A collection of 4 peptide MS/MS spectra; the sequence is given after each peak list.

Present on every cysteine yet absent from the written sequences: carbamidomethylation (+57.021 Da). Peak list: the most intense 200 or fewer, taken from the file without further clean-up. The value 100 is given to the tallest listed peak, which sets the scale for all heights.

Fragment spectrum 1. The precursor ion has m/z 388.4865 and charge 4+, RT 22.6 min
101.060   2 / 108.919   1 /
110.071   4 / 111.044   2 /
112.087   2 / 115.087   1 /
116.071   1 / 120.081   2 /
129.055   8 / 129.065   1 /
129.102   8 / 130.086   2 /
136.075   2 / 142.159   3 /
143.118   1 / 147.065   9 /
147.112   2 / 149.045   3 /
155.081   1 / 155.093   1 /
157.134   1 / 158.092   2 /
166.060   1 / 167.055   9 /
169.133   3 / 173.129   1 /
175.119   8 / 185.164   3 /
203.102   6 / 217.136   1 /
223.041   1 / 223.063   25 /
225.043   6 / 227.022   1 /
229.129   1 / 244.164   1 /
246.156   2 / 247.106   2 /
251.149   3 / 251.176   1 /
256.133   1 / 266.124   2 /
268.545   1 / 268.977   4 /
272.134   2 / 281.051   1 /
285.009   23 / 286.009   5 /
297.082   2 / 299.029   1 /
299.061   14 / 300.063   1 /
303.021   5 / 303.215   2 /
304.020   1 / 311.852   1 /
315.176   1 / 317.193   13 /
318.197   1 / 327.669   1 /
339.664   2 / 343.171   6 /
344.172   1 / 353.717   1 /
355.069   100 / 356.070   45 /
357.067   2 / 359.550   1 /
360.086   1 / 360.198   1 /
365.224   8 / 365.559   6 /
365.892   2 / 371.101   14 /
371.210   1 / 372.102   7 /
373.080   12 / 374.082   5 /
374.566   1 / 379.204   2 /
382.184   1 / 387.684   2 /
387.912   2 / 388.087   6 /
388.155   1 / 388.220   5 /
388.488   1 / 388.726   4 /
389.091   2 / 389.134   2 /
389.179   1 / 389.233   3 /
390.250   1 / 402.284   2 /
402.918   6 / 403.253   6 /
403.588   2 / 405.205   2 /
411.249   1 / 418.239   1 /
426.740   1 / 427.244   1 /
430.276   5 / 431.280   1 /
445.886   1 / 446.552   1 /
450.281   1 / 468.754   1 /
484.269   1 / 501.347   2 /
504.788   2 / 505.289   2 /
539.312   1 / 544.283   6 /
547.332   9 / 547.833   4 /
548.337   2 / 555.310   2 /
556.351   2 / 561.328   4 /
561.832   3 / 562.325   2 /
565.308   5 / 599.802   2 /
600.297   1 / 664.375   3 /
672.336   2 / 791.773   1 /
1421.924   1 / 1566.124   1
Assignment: RDAPAGRKVGLIAAR
Estimated confidence: strong
Other candidates: none
PTMs: none | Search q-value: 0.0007
Assignments: 112.087 imm R-NH3; 158.092 y1-NH3; 175.119 y1; 229.129 y2-NH3; 246.156 y2; 256.133 b5^2+; 272.134 b2; 315.176 a3; 317.193 y3; 318.197 y3 iso1; 343.171 b3; 344.172 b3 iso1; 388.488 p^4+; 426.740 b8^2+; 430.276 y4; 431.280 y4 iso1; 504.788 b10^2+; 505.289 b10^2+ iso1; 556.351 y11^2+; 561.328 b11^2+; 561.832 b11^2+ iso1

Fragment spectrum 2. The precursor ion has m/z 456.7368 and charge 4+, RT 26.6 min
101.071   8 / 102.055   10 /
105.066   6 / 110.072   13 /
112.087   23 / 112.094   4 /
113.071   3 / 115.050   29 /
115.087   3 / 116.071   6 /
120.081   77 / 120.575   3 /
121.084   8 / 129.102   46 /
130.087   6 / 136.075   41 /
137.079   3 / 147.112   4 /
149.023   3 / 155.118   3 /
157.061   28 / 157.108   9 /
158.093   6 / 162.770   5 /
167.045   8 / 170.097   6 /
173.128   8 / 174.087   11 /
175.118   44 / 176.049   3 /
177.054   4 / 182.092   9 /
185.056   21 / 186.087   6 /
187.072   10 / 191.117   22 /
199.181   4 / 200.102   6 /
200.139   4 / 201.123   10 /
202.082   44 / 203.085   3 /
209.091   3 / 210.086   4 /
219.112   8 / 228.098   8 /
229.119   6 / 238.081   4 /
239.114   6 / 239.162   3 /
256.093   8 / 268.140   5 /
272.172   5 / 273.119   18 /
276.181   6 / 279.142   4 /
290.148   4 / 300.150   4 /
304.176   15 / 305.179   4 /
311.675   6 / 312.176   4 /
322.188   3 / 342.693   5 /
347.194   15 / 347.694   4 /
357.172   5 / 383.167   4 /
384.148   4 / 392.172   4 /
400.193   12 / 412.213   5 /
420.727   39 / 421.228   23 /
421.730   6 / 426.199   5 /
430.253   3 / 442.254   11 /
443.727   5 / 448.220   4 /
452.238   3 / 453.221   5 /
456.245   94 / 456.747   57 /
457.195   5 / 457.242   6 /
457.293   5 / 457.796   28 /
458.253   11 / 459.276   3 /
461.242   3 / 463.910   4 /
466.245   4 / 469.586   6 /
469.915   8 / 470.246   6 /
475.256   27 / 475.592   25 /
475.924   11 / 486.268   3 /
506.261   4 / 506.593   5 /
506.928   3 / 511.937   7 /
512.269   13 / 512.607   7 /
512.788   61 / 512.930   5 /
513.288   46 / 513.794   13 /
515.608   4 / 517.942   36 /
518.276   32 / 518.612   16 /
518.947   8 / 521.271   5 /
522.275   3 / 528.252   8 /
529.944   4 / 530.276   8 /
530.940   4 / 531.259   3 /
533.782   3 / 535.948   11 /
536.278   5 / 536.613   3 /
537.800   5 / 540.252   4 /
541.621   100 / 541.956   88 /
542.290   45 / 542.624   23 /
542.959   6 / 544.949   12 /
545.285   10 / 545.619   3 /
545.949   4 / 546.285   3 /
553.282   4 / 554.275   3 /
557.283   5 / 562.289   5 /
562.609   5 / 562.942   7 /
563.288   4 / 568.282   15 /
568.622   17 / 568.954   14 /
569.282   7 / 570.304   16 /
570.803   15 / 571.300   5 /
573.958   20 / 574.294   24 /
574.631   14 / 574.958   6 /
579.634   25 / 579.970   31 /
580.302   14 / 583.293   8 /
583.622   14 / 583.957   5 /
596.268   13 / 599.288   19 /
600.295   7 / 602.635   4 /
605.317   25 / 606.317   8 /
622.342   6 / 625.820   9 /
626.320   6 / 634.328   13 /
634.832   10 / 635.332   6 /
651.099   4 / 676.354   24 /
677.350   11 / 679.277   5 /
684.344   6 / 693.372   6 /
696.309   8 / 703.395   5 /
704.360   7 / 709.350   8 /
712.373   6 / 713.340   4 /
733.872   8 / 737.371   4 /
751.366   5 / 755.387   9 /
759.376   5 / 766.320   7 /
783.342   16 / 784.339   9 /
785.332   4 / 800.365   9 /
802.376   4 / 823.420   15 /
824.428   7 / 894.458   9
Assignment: SNAQRQDIAFAYQRR
Estimated confidence: very strong
Other candidates: none
PTMs: none | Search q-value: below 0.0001
Assignments: 101.071 imm Q; 112.087 imm R-NH3; 120.081 imm F; 121.084 imm F iso1; 136.075 imm Y; 137.079 imm Y iso1; 157.108 y1-H2O; 158.093 y1-NH3; 174.087 a2; 175.118 y1; 185.056 b2-NH3; 186.087 internal NA; 191.117 internal AF-CO; 200.102 internal AQ; 201.123 internal DI-CO; 202.082 b2; 203.085 b2 iso1; 219.112 internal AF; 229.119 internal DI; 256.093 b3-NH3; 273.119 b3; 279.142 b5^2+; 290.148 internal AFA; 311.675 y4^2+; 312.176 y4^2+ iso1; 347.194 y5^2+; 347.694 y5^2+ iso1; 383.167 b4-H2O; 384.148 b4-NH3; 392.172 b7-NH3^2+; 400.193 internal RQD; 412.213 y6-NH3^2+; 420.727 y6^2+; 421.228 y6^2+ iso1; 421.730 y6^2+ iso2; 442.254 y3-NH3; 448.220 b8-H2O^2+; 452.238 p-H2O^4+; 459.276 y3; 470.246 internal NAQR; 475.256 y11^3+; 475.592 y11^3+ iso1; 475.924 y11^3+ iso2; 512.788 y8^2+; 513.288 y8^2+ iso1; 513.794 y8^2+ iso2; 517.942 y12^3+; 518.276 y12^3+ iso1; 518.612 y12^3+ iso2; 518.947 y12^3+ iso3; 528.252 internal QRQD; 540.252 b5-NH3; 541.621 y13^3+; 541.956 y13^3+ iso1; 542.290 y13^3+ iso2; 542.624 y13^3+ iso3; 557.283 b5; 570.304 y9^2+; 570.803 y9^2+ iso1; 571.300 y9^2+ iso2; 579.634 y14^3+; 579.970 y14^3+ iso1; 580.302 y14^3+ iso2; 605.317 y4-NH3; 606.317 y4-NH3 iso1; 622.342 y4; 625.820 y10-NH3^2+; 626.320 y10-NH3^2+ iso1; 634.328 y10^2+; 634.832 y10^2+ iso1; 635.332 y10^2+ iso2; 676.354 y5-NH3; 783.342 b7-NH3; 784.339 b7-NH3 iso1; 800.365 b7; 823.420 y6-NH3; 824.428 y6-NH3 iso1; 894.458 y7-NH3

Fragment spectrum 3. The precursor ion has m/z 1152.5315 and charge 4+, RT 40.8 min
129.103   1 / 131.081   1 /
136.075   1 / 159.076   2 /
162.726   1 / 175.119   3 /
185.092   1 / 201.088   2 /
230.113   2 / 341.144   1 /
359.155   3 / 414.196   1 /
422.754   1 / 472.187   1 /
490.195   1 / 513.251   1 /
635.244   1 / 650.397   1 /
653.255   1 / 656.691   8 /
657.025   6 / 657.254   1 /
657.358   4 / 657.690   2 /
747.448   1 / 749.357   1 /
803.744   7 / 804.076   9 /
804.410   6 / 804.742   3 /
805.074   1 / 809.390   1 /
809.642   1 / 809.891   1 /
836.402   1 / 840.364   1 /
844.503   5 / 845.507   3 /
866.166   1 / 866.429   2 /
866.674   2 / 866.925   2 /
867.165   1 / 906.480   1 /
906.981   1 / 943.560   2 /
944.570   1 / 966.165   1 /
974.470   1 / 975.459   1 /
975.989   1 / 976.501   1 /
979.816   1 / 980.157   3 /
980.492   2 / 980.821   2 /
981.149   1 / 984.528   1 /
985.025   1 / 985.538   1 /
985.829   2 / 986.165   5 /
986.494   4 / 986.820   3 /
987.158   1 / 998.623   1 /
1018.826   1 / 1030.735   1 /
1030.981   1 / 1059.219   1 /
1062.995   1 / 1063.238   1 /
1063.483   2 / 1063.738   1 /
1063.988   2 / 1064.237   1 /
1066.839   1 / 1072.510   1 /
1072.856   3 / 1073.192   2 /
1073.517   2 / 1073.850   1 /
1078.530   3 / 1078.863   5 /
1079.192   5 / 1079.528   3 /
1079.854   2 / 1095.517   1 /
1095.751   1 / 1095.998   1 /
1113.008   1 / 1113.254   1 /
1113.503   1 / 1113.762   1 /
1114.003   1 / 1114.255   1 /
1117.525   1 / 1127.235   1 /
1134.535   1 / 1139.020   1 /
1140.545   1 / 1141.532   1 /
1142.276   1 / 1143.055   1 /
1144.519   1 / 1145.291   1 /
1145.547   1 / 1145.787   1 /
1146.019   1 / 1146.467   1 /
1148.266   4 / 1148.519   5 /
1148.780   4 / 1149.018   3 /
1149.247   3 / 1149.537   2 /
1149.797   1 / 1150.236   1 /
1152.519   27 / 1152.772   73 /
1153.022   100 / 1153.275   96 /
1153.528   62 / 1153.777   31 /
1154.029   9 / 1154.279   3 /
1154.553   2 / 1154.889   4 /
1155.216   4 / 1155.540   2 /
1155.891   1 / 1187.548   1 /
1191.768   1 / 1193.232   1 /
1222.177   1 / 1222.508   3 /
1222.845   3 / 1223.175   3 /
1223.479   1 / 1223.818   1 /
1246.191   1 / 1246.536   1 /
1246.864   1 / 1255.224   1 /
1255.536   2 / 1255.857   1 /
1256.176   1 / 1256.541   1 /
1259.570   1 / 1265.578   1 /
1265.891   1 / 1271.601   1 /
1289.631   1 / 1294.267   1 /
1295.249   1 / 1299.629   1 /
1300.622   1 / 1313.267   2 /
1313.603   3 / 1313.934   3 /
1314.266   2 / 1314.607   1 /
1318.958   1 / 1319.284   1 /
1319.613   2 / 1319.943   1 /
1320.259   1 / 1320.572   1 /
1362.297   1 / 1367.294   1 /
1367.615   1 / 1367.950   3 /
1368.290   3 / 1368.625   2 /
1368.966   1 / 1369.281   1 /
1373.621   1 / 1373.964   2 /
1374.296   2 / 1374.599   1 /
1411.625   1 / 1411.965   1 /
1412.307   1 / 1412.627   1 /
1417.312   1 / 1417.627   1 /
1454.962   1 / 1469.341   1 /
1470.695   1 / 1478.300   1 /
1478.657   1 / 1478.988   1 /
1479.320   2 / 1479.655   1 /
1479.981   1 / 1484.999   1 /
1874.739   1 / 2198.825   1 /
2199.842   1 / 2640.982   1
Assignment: SAAEMYGSSFDLDYDFQRDYYDRMYSYPARVPPPPPIAR
Estimated confidence: strong
Other candidates: none
PTMs: none | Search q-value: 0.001
Assignments: 131.081 a2; 136.075 imm Y; 159.076 b2; 175.119 y1; 230.113 b3; 341.144 b4-H2O; 359.155 b4; 422.754 y8^2+; 472.187 b5-H2O; 490.195 b5; 635.244 b6-H2O; 650.397 y6; 653.255 b6; 656.691 y17^3+; 657.025 y17^3+ iso1; 657.358 y17^3+ iso2; 657.690 y17^3+ iso3; 747.448 y7; 803.744 y20^3+; 804.076 y20^3+ iso1; 804.410 y20^3+ iso2; 804.742 y20^3+ iso3; 844.503 y8; 845.507 y8 iso1; 906.480 y16^2+; 906.981 y16^2+ iso1; 943.560 y9; 944.570 y9 iso1; 984.528 y17^2+; 985.025 y17^2+ iso1; 985.829 y24^3+; 986.165 y24^3+ iso1; 986.494 y24^3+ iso2; 986.820 y24^3+ iso3; 1078.530 y26^3+; 1078.863 y26^3+ iso1; 1079.192 y26^3+ iso2; 1079.528 y26^3+ iso3; 1113.008 y37^4+; 1113.254 y37^4+ iso1; 1113.503 y37^4+ iso2; 1113.762 y37^4+ iso3; 1146.467 b28^3+; 1148.266 p-NH3^4+; 1148.519 p-NH3^4+ iso1; 1154.553 y28^3+; 1154.889 y28^3+ iso1; 1155.216 y28^3+ iso2; 1155.540 y28^3+ iso3; 1222.177 b30^3+; 1222.508 b30^3+ iso1; 1222.845 b30^3+ iso2; 1223.175 b30^3+ iso3; 1255.224 b31^3+; 1318.958 y33^3+; 1319.284 y33^3+ iso1; 1319.613 y33^3+ iso2; 1319.943 y33^3+ iso3

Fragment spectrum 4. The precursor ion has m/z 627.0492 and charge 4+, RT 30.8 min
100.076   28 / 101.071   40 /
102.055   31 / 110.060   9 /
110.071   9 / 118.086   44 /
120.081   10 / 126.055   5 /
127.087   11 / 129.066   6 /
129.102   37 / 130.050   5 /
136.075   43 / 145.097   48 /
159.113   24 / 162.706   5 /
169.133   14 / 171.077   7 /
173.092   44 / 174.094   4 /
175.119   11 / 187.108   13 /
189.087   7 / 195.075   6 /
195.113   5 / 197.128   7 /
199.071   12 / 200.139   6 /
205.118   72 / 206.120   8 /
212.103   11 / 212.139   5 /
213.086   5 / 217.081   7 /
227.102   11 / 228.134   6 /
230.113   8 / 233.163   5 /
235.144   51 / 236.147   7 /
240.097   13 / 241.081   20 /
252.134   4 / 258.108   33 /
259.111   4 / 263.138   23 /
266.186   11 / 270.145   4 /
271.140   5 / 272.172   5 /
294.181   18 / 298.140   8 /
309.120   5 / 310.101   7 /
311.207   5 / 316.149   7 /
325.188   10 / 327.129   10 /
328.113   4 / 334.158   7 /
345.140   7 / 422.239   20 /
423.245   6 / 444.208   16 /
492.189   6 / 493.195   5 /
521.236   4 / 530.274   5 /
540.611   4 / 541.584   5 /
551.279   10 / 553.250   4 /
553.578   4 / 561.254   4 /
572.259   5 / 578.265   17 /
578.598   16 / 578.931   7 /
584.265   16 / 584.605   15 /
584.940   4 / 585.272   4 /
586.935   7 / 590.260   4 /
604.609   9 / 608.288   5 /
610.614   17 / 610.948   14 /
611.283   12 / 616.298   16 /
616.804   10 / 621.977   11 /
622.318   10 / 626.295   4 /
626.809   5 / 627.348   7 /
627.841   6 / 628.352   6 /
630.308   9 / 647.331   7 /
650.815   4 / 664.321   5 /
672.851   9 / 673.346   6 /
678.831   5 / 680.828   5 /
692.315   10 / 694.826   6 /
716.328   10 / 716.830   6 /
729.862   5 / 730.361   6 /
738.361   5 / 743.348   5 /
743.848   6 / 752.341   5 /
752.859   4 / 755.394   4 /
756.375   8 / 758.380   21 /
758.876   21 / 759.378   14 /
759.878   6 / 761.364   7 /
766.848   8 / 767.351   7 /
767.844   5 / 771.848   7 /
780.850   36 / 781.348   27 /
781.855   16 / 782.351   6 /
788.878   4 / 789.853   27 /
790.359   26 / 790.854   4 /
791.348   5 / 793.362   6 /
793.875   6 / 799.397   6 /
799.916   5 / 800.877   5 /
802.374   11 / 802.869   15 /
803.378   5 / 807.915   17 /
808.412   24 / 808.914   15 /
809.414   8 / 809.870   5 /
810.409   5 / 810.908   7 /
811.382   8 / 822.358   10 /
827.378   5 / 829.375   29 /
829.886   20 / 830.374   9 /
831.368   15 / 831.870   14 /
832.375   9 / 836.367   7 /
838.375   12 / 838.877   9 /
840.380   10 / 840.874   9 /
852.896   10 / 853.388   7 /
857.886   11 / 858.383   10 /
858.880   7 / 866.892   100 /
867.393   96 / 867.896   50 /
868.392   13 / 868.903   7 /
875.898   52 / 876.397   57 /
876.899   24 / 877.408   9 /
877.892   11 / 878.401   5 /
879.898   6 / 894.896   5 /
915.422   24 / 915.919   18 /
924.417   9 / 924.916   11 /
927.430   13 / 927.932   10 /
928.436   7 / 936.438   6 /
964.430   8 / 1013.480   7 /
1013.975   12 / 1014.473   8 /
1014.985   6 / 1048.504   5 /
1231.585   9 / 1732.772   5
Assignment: ATGDETGAKVERADGYEPPVQESV
Estimated confidence: strong
Other candidates: none
PTMs: none | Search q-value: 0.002
Assignments: 100.076 y1-H2O; 101.071 imm Q; 102.055 imm E; 118.086 y1; 136.075 imm Y; 145.097 a2; 173.092 b2; 174.094 b2 iso1; 187.108 y2-H2O; 205.118 y2; 206.120 y2 iso1; 212.103 b3-H2O; 230.113 b3; 294.181 internal PPV; 316.149 y3-H2O; 325.188 internal PVQ; 327.129 b4-H2O; 334.158 y3; 345.140 b4; 422.239 internal PPVQ; 423.245 internal PPVQ iso1; 444.208 y4-H2O; 521.236 b11-H2O^2+; 551.279 internal PPVQE; 584.265 b17^3+; 692.315 b14-H2O^2+; 738.361 y7-NH3; 755.394 y7; 802.374 b16-H2O^2+; 802.869 b16-NH3^2+; 803.378 b16-NH3^2+ iso1; 811.382 b16^2+; 829.375 y15-NH3^2+; 831.368 b9; 832.375 b9 iso1; 866.892 b17-H2O^2+; 867.393 b17-H2O^2+ iso1; 867.896 b17-H2O^2+ iso2; 868.392 b17-H2O^2+ iso3; 875.898 b17^2+; 876.397 b17^2+ iso1; 876.899 b17^2+ iso2; 877.408 b17^2+ iso3; 915.422 b18-H2O^2+; 915.919 b18-H2O^2+ iso1; 924.417 b18^2+; 924.916 b18^2+ iso1; 964.430 b19-NH3^2+; 1013.480 b20-H2O^2+; 1013.975 b20-NH3^2+; 1014.473 b20-NH3^2+ iso1; 1732.772 b17-H2O

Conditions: Organism: Homo sapiens. The sample was digested using trypsin. Measured on Orbitrap Exploris 240 (HCD).